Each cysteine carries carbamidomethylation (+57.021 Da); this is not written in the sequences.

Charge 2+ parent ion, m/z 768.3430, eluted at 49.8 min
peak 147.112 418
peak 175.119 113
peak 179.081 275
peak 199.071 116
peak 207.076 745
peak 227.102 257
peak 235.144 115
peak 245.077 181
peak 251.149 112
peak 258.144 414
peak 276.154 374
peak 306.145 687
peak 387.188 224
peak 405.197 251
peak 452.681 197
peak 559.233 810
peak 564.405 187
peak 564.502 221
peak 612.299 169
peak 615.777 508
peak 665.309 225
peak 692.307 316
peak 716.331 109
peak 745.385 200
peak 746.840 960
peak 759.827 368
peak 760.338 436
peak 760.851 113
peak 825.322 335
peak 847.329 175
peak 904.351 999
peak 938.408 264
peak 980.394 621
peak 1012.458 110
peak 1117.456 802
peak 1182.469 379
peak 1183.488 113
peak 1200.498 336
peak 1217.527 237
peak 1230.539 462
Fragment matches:
- 147.112: y1
- 276.154: y2
- 405.197: y3
- 692.307: y6
- 980.394: y8
- 1117.456: y9
- 559.233: y9^2
- 1230.539: y10
- 615.777: y10^2
- 665.309: y11^2
- 207.076: b1
- 306.145: b2
- 258.144: y2-H2O
- 387.188: y3-H2O
- 179.081: a1
- 759.827: precursor-NH3^2
- 251.149: internal LH
Best hit: (+43.01)-YVLHCQGTEEEK
How sure: near certain, 99%
Alternatives: none in contention
Molecular formula: C64H98N18O24S
Error: -0.5 ppm
Intensity explained: 55%
Cleavages seen: 8 of 11
Protein: Eukaryotic peptide chain release factor subunit 1 (ETF1, P62495)
Residues: 331-342
Organism: Homo sapiens

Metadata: Derived from Homo sapiens. Experimental condition: strain: NB4; material: cells; medium: RPMI-1640; method: label-free nanoLC-MS/MS, Q Exactive, Top10 HCD. The proteins had been digested by trypsin. Tandem mass spectra were obtained by HCD.